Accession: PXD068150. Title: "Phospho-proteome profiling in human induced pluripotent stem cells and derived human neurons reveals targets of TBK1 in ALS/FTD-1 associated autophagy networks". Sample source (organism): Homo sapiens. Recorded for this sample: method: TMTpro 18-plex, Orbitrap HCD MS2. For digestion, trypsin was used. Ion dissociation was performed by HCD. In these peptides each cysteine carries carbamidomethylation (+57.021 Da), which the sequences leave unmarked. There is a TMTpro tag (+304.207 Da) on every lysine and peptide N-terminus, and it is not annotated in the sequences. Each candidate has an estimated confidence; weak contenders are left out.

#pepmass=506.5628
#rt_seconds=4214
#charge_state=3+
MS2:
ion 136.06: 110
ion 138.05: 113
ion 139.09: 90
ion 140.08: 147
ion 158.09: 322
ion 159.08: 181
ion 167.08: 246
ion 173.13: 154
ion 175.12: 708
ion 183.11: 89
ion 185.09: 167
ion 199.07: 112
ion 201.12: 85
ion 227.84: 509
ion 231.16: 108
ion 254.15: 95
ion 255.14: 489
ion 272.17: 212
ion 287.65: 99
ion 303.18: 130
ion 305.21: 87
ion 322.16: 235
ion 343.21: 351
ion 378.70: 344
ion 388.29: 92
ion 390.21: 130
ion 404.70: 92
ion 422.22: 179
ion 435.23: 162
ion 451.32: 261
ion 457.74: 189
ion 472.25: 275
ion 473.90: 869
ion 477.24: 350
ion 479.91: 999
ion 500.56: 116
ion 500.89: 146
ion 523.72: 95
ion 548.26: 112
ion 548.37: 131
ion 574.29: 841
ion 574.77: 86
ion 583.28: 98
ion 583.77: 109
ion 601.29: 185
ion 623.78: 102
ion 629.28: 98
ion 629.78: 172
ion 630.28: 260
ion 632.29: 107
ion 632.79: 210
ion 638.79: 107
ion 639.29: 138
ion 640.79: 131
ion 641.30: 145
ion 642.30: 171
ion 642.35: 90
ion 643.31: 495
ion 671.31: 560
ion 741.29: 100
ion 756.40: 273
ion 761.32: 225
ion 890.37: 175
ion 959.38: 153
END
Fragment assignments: y1-17 = 158.09, y1 = 175.12, b1^2 = 231.16, y2-17 = 255.14, y2 = 272.17, intact tag = 305.21, y3 = 343.21, y4 = 472.25, precursor-98^3 = 473.90, precursor-18^3 = 500.56, precursor-18^3 isotope = 500.89, b5^2 = 523.72, b7-98^2 = 574.77, y5-18 = 583.28, y5 = 601.29, y6 = 761.32, y7 = 890.37, y8-98 = 959.38
Candidate: RS(+79.97)ECEEAPR (prob. 99%)
Modified residues: phosphorylation on S2; Elemental formula: C51[13C]7H98N17[15N]2O24PS; Theoretical neutral mass: 1516.6666 Da; Intensity explained: 33%; Bonds covered: 8 of 8; Protein's organism: Homo sapiens; Order not shown by the fragments: none